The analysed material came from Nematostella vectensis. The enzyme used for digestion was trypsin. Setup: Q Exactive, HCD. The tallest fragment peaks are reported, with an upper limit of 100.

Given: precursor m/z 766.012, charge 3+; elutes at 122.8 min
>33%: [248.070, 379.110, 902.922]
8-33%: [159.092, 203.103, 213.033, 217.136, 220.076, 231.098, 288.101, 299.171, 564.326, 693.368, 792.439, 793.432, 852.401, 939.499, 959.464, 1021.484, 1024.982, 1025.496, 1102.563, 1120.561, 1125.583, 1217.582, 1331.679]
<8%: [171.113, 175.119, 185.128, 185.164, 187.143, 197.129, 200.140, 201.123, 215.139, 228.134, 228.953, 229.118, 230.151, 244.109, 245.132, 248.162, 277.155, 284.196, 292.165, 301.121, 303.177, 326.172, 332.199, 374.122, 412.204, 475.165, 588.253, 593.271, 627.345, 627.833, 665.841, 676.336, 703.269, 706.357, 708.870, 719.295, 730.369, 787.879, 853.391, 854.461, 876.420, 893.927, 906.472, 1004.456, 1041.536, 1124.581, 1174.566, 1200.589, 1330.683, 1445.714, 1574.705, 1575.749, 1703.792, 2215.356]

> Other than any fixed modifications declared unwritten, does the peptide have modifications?
Yes, modified as follows: carbamidomethylation on C2.

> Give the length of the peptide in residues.
Its length is 18 residues.

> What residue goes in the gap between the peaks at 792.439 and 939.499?
The gap comes to 147.060. The residue that fits is phenylalanine (F), residue mass 147.068.

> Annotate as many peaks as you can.
564.326: y4
693.368: y5 +E
792.439: y6 +V
939.499: y7 +F
1102.563: y8 +Y
1217.582: y9 +D
1330.683: y10 +L
665.841: y10^2
1445.714: y11 +D
787.879: y12^2 +E
1703.792: y13 +E
852.401: y13^2
902.922: y14^2 +T
959.464: y15^2 +I
1024.982: y16^2 +M
248.070: b2 +SC(cam)
379.110: b3 +M
676.336: y5-NH3
893.927: y14-H2O^2
220.076: a2
187.143: IT-CO internal
197.129: IT-H2O internal
201.123: DL-CO internal
203.103: TE-CO internal
215.139: IT internal
217.136: MI-CO internal
229.118: DL internal
231.098: TE internal
245.132: MI internal
374.122: EED internal
475.165: TEED internal

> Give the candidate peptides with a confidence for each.
SC(cam)MITEEDLDYFVENFRK
Confidence: 99%